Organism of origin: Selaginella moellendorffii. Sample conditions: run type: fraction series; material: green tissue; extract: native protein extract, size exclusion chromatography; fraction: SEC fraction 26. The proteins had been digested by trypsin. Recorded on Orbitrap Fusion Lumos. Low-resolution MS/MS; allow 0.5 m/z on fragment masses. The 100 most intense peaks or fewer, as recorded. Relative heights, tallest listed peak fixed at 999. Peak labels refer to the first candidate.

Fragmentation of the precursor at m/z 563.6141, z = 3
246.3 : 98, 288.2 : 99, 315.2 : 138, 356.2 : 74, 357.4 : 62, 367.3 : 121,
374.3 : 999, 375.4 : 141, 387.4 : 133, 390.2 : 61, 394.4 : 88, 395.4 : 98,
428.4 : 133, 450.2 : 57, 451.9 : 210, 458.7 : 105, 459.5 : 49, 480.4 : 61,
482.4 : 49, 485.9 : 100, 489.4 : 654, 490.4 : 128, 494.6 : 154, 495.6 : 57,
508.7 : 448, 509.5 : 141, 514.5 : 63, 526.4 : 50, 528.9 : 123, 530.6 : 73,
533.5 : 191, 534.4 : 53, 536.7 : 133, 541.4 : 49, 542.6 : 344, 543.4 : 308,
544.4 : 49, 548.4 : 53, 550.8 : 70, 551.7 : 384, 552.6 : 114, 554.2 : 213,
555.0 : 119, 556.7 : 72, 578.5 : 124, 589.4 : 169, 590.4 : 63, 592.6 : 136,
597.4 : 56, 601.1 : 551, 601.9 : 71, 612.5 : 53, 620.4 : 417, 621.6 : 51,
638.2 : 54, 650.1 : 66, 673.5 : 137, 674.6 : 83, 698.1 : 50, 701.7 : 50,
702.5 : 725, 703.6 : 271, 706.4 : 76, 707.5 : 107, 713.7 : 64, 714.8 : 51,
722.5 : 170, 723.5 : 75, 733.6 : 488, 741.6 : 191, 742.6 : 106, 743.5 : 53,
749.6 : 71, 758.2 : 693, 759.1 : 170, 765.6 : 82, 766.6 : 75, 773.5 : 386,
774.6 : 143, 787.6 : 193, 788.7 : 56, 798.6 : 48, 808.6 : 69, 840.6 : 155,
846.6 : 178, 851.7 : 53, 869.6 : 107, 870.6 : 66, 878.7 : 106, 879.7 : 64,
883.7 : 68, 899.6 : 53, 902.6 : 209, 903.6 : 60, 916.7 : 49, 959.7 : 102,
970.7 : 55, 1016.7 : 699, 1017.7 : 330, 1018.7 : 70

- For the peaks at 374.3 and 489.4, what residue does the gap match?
  The residue mass of aspartate (D) is 115.0, which matches the gap of 115.1.

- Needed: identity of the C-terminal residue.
  The residue is arginine (R).

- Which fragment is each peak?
  y2 246.3 | y3 374.3 | y3 M+1 375.4 | b7^2+ 387.4 | b3 390.2 | y7^2+ 394.4 | b8^2+ 451.9 | y8^2+ 458.7 | y4 489.4 | y9^2+ 494.6 | b9^2+ 508.7 | b5 589.4 | b5 M+1 590.4 | b11^2+ 601.1 | y6 673.5 | b6 702.5 | b6 M+1 703.6 | b13^2+ 722.5 | b14^2+ 758.2 | b7 773.5 | b7 M+1 774.6 | y7 787.6 | y7 M+1 788.7 | b8 902.6 | b8 M+1 903.6 | y8 916.7 | b9 1016.7 | b9 M+1 1017.7

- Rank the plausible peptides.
  1. M(ox)IEQALAENIADQAR - 0.99